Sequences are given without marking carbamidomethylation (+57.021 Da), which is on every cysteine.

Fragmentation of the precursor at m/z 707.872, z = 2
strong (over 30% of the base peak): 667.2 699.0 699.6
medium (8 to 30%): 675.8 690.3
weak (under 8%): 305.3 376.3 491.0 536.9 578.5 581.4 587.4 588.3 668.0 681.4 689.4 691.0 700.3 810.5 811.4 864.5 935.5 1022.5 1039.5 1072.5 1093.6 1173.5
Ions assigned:
- 935.5: y9
- 1072.5: y10
- 536.9: y10^2+
- 1173.5: y11
- 587.4: y11^2+
- 1039.5: b9
- 810.5: b7-17
- 699.0: precursor-18^2+
- 811.4: b7-17 isotope
Best match: QITHAM[+15.9949]ELVASAK (prob. 99%)
Explained intensity: 45% | Backbone bonds with an ion: 4 of 12 | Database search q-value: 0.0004 | Species: Acetobacterium wieringae

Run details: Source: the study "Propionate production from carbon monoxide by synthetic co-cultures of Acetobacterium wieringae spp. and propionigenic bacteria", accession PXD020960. Species listed for the study: Acetobacterium wieringae and Anaerotignum neopropionicum DSM 3847. The sample: strain: Acetobacterium wieringae strain JM + Anaerotignum neopropionicum DSM 3847; material: cell pellet; treatment: carbon monoxide with 20 mM acetate; medium: basal medium with 1 mM formate, 0.1 g/L yeast extract, 20 mM acetate, CO/N2/CO2 (50:30:20) headspace; time: day 4; extract: SDS lysate, in-gel trypsin digest; fraction: gel slice 2. Enzymatic digestion was performed using trypsin. These are CID spectra acquired on LTQ Orbitrap. Fragment masses are of low resolution, good to about 0.5 m/z.